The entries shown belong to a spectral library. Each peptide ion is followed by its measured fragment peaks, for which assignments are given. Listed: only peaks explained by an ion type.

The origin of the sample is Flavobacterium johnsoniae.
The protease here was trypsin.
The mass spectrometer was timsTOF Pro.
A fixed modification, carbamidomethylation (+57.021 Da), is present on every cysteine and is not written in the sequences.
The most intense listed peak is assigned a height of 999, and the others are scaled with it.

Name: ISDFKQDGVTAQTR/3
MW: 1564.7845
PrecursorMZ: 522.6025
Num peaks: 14
463.221 97 b4
475.263 344 y4
478.231 62 internal-SDFK
576.313 999 y5
675.379 214 y6
683.342 97 y12²⁺
732.403 424 y7
847.429 73 y8
957.471 78 y9-H2O
958.465 239 y9-NH3
975.482 331 y9
1250.650 481 y11
1435.690 364 y13-NH3
1452.710 927 y13
How sure: 99%

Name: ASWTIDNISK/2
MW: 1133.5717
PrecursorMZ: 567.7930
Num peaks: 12
317.158 47 a3
428.196 114 b4-H2O
461.280 56 y4
488.757 208 y8²⁺
541.270 62 b5-H2O
559.275 110 precursor-NH3²⁺
576.301 95 y5
689.385 370 y6
772.414 106 y7-H2O
790.434 999 y7
958.492 266 y8-H2O
976.518 153 y8
How sure: 99%

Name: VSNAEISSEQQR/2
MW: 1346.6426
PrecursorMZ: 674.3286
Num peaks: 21
301.148 64 b3
372.186 176 b4
402.161 91 internal-SNAE
431.232 55 y3
483.227 40 b5-H2O
484.206 43 b5-NH3
501.231 265 b5
560.276 108 y4
572.272 75 y10-H2O²⁺
596.295 138 b6-H2O
614.312 181 b6
665.815 175 precursor-NH3²⁺
716.321 81 y6-H2O
734.343 999 y6
847.424 390 y7
976.468 293 y8
1047.507 130 y9
1161.552 141 y10
1231.556 94 y11-NH3
1248.568 34 y11
1347.649 433 precursor
How sure: 99%